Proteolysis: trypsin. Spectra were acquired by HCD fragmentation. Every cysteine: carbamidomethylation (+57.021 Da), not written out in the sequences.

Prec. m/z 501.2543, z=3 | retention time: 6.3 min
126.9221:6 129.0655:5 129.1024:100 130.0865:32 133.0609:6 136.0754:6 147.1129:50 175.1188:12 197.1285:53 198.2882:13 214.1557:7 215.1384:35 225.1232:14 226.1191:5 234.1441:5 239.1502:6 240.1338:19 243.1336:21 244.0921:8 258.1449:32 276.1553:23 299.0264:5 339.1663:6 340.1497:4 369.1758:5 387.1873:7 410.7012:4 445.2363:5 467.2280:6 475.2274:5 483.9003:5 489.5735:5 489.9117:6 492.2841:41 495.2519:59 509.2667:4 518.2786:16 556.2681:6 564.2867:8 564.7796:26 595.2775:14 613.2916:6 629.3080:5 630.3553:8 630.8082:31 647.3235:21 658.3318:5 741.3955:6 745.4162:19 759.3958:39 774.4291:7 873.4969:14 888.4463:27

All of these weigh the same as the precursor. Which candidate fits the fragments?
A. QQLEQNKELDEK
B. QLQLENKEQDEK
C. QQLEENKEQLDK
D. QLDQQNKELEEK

D
The counts of b and y ions that match are 2 for A, 3 for B, 1 for C and 8 for D.

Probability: 0.99
Interpreted peaks: y1 = 147.11; y2 = 276.16; y4 = 518.28; y5 = 647.32; y7^2 = 445.24; y8^2 = 509.27; y10^2 = 630.81; b5 = 613.29; y1-18 = 129.10; y1-17 = 130.09; y2-18 = 258.14; y3-18 = 387.19; y5-18 = 629.31; y9-18^2 = 564.29; y9-17^2 = 564.78; b2-17 = 225.12; b3-18 = 339.17; b3-17 = 340.15; b4-18 = 467.23; b5-18 = 595.28; a2 = 214.16; p-18^3 = 495.25; internal EL-28 = 215.14; internal EL = 243.13; internal DQ = 244.09